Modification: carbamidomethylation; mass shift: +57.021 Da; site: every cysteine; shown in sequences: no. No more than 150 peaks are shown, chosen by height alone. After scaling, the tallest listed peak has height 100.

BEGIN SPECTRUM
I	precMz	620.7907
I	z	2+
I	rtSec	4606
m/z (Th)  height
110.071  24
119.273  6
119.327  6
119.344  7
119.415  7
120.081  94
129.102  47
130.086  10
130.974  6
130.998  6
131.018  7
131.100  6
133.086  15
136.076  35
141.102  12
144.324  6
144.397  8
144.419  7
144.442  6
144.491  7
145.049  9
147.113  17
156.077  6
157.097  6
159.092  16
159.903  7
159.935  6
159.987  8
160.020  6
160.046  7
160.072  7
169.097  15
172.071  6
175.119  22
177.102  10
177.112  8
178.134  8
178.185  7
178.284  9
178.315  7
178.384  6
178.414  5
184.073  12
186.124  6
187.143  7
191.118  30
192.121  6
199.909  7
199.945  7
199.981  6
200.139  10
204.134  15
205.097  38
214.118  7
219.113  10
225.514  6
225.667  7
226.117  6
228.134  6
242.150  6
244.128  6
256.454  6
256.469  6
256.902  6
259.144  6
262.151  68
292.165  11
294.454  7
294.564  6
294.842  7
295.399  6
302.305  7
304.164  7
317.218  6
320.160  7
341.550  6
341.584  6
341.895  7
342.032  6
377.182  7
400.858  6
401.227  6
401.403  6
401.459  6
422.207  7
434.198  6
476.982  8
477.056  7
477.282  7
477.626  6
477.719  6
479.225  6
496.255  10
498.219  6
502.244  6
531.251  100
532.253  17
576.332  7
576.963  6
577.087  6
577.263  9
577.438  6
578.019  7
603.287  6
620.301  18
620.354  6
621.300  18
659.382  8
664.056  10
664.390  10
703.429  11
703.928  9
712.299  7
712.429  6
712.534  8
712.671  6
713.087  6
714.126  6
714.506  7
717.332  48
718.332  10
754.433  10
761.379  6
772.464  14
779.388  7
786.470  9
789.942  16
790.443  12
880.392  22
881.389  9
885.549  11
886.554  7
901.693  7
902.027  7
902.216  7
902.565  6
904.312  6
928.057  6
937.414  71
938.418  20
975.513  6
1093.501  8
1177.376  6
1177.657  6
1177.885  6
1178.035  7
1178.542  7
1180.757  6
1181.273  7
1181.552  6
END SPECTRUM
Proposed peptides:
1) FGVGYWPGDSR - secure
Monoisotopic mass: 1239.5673 Da | Precursor mass error: -0.3 ppm | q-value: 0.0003 | Taxon: Phaffia rhodozyma
Annotation:
immonium F: 120.081
internal GV-28: 129.102
immonium Y: 136.076
internal GV: 157.097
immonium W: 159.092
y1: 175.119
a2: 177.102
b2: 205.097
internal GVG: 214.118
y2: 262.151
b3: 304.164
internal VGY: 320.160
y3: 377.182
y4: 434.198
y5: 531.251
y5 13C: 532.253
y6: 717.332
y6 13C: 718.332
y7: 880.392
y7 13C: 881.389
y8: 937.414
y8 13C: 938.418
y10: 1093.501

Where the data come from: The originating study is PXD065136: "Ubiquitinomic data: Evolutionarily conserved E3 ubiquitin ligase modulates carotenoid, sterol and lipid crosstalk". This sample is of Phaffia rhodozyma origin. Sample details: strain: CBS 6938; material: cells; time: 12 h culture; extract: K-ε-GG ubiquitin remnant peptide enrichment. The proteins were cleaved with trypsin. Measured on Q Exactive HF-X (HCD).